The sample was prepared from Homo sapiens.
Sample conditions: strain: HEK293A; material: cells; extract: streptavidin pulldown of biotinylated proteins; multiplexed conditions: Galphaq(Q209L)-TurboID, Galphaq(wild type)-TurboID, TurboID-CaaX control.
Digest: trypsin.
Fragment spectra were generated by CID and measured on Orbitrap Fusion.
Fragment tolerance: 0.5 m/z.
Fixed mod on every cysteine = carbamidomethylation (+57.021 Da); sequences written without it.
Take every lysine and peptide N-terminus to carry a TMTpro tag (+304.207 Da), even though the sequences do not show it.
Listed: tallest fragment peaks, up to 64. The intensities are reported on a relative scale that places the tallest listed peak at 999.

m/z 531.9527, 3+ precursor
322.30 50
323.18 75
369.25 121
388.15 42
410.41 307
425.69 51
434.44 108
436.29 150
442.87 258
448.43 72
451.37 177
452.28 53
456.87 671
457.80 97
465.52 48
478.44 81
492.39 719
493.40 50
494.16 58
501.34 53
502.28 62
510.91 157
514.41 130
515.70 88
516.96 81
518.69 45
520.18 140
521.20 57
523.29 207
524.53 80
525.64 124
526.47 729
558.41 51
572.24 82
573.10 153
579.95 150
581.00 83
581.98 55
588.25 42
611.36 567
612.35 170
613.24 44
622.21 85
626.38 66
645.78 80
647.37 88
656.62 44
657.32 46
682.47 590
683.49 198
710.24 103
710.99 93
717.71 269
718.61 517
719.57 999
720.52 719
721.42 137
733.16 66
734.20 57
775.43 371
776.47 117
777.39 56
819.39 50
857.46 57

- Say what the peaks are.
  451.37 [y1+ +K] | 611.36 [y2+ +C] | 682.47 [y3+ +A] | 819.39 [y4+ +H] | 410.41 [y4++] | 579.95 [y7++ +PNQ] | 436.29 [b1+ +M] | 647.37 [b3+ +PN] | 775.43 [b4+ +Q] | 456.87 [b5++ +H] | 492.39 [b6++ +A] | 572.24 [b7++ +C] | 452.28 [y1+ isotope] | 612.35 [y2+ isotope] | 683.49 [y3+ isotope] | 776.47 [b4+ isotope]

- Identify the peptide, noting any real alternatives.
  MPNQHACK
Match confidence: high, 99%

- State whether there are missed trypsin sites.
  The peptide contains none.

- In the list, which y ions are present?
  y1, y2, y3, y4 and y7.

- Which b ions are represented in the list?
  b1, b3, b4, b5, b6 and b7.

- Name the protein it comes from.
  Fanconi anemia group I protein (FANCI, Q9NVI1), residues 413 to 420.